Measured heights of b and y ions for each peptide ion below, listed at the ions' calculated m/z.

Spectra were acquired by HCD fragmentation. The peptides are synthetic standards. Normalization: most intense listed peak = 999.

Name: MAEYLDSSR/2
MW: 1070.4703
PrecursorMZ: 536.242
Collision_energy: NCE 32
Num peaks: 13
175.119 96 y_1
203.085 731 b_2
262.151 50 y_2
289.151 34 y_5++
332.127 414 b_3
349.183 546 y_3
370.682 17 y_6++
464.210 645 y_4
495.191 34 b_4
577.294 756 y_5
740.357 999 y_6
869.400 978 y_7
940.437 669 y_8

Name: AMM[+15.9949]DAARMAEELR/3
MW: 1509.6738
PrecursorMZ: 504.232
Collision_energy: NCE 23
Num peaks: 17
175.119 11 y_1
203.085 98 b_2
288.203 34 y_2
350.120 25 b_3
382.165 19 b_7++
447.685 8 b_8++
452.737 15 y_7++
488.256 45 y_8++
523.774 55 y_9++
536.184 7 b_5
546.288 34 y_4
581.288 248 y_10++
617.325 18 y_5
654.805 999 y_11++
720.326 50 y_12++
748.366 9 y_6
763.323 7 b_7

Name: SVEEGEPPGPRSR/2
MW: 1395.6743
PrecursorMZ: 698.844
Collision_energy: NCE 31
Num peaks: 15
175.119 69 y_1
187.108 59 b_2
262.151 19 y_2
316.150 49 b_3
383.720 999 y_7++
476.752 263 y_9++
502.214 25 b_5
541.273 176 y_10++
605.794 97 y_11++
631.257 77 b_6
655.328 22 y_12++
669.379 46 y_6
766.432 247 y_7
1210.581 16 y_11
1222.570 21 b_12

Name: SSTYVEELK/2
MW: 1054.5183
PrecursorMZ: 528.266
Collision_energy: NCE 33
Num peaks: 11
147.113 750 y_1
175.071 337 b_2
260.197 620 y_2
389.239 160 y_3
390.711 92 y_6++
441.234 39 y_7++
518.282 420 y_4
617.350 999 y_5
780.414 728 y_6
881.461 531 y_7
968.494 69 y_8

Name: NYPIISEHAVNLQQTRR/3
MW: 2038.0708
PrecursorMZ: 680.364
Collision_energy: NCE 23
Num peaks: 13
175.119 3 y_1
278.114 135 b_2
375.166 23 b_3
488.250 3 b_4
543.312 4 y_9++
601.334 9 b_5
611.842 12 y_10++
676.354 16 b_12++
676.363 16 y_11++
719.879 81 y_12++
776.421 106 y_13++
832.963 53 y_14++
881.490 999 y_15++

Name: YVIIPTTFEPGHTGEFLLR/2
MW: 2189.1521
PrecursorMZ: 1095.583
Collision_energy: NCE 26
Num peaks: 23
175.119 24 y_1
263.139 577 b_2
376.223 967 b_3
489.307 126 b_4
548.355 24 y_4
563.804 31 y_10++
734.420 27 y_6
752.383 20 y_13++
835.467 31 y_7
851.433 985 y_15++
907.975 245 y_16++
935.524 27 b_8
964.517 92 y_17++
972.526 21 y_8
1029.548 27 y_9
1064.566 47 b_9
1126.600 456 y_10
1255.643 124 y_11
1402.711 78 y_12
1503.759 51 y_13
1604.807 52 y_14
1701.859 999 y_15
1814.944 54 y_16